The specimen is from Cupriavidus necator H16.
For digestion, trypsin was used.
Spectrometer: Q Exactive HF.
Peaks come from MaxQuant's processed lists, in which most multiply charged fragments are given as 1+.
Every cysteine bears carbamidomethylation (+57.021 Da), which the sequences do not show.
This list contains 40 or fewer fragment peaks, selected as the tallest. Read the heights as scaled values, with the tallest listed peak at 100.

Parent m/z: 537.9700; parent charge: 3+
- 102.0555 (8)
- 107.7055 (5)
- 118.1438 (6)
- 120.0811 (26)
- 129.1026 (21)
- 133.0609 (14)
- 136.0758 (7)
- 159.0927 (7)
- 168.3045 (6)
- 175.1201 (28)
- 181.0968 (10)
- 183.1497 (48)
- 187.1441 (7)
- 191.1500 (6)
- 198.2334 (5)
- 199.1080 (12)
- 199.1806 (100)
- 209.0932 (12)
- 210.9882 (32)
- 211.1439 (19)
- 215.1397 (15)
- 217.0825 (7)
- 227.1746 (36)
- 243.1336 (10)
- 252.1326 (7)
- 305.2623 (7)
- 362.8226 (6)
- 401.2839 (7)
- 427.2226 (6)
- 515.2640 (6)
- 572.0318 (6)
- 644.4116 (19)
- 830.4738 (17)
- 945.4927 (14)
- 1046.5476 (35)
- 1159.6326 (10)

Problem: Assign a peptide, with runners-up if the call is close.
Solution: ILEPLTDADKDLLR
Posterior probability: 99%

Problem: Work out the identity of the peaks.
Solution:
m/z 199.18: a_2
m/z 183.15: PL-CO internal
m/z 227.17: b_2
m/z 1046.55: y_9
m/z 175.12: y_1
m/z 211.14: PL internal
m/z 644.41: y_5
m/z 830.47: y_7
m/z 215.14: LT internal
m/z 945.49: y_8
m/z 1159.63: y_10
m/z 243.13: LE internal
m/z 102.06: Imm-E
m/z 187.14: LT-CO internal
m/z 217.08: TD internal
m/z 401.28: y_3
m/z 515.26: y_9-NH3++